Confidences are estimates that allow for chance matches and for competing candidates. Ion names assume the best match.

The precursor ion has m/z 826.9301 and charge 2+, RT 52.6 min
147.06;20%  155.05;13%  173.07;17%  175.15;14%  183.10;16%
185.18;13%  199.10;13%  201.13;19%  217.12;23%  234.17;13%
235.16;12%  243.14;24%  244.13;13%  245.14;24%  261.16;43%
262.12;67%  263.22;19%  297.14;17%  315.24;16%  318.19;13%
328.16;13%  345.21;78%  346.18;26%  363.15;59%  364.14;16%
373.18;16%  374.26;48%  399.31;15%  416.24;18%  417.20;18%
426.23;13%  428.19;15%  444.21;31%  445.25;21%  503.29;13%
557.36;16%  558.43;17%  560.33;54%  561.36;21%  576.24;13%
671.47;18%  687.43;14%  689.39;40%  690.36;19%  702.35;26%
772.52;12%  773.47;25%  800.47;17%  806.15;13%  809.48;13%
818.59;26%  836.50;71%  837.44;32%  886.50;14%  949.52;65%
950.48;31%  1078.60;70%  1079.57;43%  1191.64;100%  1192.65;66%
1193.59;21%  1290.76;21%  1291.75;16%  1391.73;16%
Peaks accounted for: y1 (147.06), y3 (261.16), y4 (374.26), y5 (503.29), y6 (560.33), y7 (689.39), y8 (836.50), y9 (949.52), y10 (1078.60), y11 (1191.64), y12 (1290.76), y13 (1391.73), b2 (262.12), b3 (363.15), y3-H2O (243.14), b2-NH3 (245.14), b4-H2O (444.21), b5-H2O (557.36), b5-NH3 (558.43), b7-NH3 (800.47), a2 (234.17), b3-H2O or y7^2+ (345.21), b6-NH3 or y13-H2O^2+ (687.43), b3 13C (364.14), y6 13C (561.36), y7 13C (690.36), y8 13C (837.44), y9 13C (950.48), y10 13C (1079.57), y11 13C (1192.65), y12 13C (1291.75)
Putative IDs:
  FNTVLEIFEGELGGK [0.99]
Modifications: none
Formula: C76H117N17O24
Precursor mass error: -0.1 ppm
Bonds covered: 12 of 14
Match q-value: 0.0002
Neutral mass: 1651.846 Da
Stretches of unproven order: F1-N2

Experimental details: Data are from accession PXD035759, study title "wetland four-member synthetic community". Conditions of this sample: organism: Ruminiclostridium cellulolyticum + Desulfovibrio vulgaris + Methanospirillum hungatei + Methanosaeta concilii; strain: H10 + Hildenborough + JF-1 + GP6; material: cells (quad-culture cell pellet); medium: modified VM medium with 10 g/L cellulose. Proteolysis: trypsin. Acquisition: HCD on LTQ Orbitrap Elite. MS2 resolution: low (0.5 m/z tolerance).